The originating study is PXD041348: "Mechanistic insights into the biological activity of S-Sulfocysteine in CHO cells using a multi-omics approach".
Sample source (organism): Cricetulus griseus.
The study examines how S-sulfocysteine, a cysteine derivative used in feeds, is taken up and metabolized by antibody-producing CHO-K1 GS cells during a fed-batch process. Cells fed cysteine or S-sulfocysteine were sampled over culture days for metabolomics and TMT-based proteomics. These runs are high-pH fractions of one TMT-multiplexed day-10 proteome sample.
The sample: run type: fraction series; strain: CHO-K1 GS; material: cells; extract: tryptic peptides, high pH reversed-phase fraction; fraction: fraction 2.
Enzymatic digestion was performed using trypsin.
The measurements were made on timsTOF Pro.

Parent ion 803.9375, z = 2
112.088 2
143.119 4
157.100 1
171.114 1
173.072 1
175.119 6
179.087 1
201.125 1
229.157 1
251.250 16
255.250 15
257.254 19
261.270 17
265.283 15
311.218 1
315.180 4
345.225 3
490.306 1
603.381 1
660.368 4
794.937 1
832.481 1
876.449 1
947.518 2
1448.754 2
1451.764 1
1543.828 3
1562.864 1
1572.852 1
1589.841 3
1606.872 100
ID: (tmtpro)-ANLQTDLSDGLR, probable, 90%
Mods: a TMTpro tag on the N-terminus | Calculated monoisotopic mass: 1605.8647 Da | Explained intensity: 52% | Bond coverage: 6 of 11 | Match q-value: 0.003 | Cleavage: one end was not made by the enzyme | Stretches of unproven order: A1-L3, L7-D9, G10-L11
Peak annotations: {"112.088": "immonium R-NH3", "175.119": "y_1", "345.225": "y_3", "603.381": "b_3", "660.368": "y_6", "794.937": "p-H2O²⁺", "832.481": "b_5", "876.449": "y_8", "947.518": "b_6", "1606.872": "p"}